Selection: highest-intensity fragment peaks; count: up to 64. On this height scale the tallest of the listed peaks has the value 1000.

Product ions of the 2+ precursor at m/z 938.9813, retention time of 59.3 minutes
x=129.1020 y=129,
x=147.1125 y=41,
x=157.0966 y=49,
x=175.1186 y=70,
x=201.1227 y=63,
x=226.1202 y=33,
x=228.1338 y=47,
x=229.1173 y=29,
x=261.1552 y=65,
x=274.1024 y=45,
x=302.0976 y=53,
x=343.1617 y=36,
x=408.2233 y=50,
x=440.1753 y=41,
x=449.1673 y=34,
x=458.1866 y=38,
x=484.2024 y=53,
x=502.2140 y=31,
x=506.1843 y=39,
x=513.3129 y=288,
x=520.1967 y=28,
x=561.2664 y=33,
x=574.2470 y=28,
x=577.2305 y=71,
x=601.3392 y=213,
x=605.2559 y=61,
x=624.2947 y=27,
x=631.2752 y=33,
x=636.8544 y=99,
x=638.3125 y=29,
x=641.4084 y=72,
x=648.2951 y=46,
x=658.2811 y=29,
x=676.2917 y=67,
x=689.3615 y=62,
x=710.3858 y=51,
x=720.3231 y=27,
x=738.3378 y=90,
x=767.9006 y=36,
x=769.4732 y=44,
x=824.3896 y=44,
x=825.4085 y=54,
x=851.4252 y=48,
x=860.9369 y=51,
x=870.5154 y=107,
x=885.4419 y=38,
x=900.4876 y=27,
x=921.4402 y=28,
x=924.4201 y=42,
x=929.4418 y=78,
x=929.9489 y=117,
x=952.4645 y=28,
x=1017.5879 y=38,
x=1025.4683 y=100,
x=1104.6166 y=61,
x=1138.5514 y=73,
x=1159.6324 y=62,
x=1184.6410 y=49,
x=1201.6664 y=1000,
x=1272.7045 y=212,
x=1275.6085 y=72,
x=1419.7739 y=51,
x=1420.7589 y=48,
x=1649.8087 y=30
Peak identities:
175.12 → y1
513.31 → y4
641.41 → y5
769.47 → y6
870.52 → y7
1017.59 → y8
1104.62 → y9
1201.67 → y10
601.34 → y10++
1272.70 → y11
636.85 → y11++
1419.77 → y12
710.39 → y12++
767.90 → y13++
1649.81 → y14
825.41 → y14++
860.94 → y15++
157.10 → b2
228.13 → b3
343.16 → b4
458.19 → b5
605.26 → b6
676.29 → b7
1184.64 → y10-NH3
440.18 → b5-H2O
658.28 → b7-H2O
129.10 → a2
648.30 → a7
226.12 → internal PQ
302.10 → internal ADD
449.17 → internal ADDF
561.27 → internal PSFTQ
689.36 → internal PSFTQK
Match: GVADDFAPSFTQKPQLR (0.99)
Modified residues: none
Elemental formula: C84H129N23O26
Monoisotopic mass: 1875.9479 Da
Cleavages seen: 13 of 16
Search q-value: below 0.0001
Likely also present: EVTGDVHLTWNSEFNK (2+, m/z 938.45): y1 147.11, b2 229.12, y2 261.16, y3 408.22, b5 502.21, y5 624.29, b7 738.34, b8 851.43, y7 924.42, y8 1025.47, b10 1138.55, y10 1275.61

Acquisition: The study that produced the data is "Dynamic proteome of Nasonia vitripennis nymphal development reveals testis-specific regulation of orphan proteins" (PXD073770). The sample comes from Nasonia vitripennis. Protease for the digest: trypsin. Run on Q Exactive HF.